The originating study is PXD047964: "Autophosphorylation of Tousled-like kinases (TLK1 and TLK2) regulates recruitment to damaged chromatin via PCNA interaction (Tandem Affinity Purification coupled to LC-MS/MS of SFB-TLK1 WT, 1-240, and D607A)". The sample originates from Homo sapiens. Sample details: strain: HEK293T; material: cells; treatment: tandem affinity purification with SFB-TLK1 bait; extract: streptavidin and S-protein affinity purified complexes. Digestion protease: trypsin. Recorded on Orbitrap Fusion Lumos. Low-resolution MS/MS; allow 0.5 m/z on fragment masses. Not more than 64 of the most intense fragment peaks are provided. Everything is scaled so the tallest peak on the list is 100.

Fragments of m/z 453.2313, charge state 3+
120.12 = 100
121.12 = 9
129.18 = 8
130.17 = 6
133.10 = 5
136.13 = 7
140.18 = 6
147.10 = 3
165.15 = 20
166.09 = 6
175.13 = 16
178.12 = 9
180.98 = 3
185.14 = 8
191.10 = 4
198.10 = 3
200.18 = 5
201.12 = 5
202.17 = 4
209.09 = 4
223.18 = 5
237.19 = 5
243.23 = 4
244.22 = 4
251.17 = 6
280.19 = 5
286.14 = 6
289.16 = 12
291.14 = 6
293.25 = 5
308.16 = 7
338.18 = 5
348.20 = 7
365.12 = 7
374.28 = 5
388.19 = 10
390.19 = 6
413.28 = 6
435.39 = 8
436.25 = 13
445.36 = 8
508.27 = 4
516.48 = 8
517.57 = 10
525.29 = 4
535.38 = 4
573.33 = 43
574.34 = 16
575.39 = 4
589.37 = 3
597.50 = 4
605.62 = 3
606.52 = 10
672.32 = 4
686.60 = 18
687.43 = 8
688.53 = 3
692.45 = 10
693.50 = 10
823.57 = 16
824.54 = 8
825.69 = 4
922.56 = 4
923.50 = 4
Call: FC[+57.0215]QVHLGAAAQR, probability 99%
Molecular formula: C58H92N20O16S
Calculated mass: 1356.6721 Da
Matched intensity: 49%
Protein match: Calcineurin-binding protein cabin-1 (CABIN1, Q9Y6J0)
Order taken from the database: F1-C2, A10-Q11
Labelled peaks: immonium F at 120.12, y6 at 573.33, y7 at 686.60, y1 at 175.13, y6 M+1 at 574.34, y8 at 823.57, b3 at 436.25, y7 M+1 at 687.43, y5 at 516.48, y8 M+1 at 824.54, y4 at 445.36, b2 at 308.16, y3 at 374.28, a2 at 280.19, b4 at 535.38, b5 at 672.32, y9 at 922.56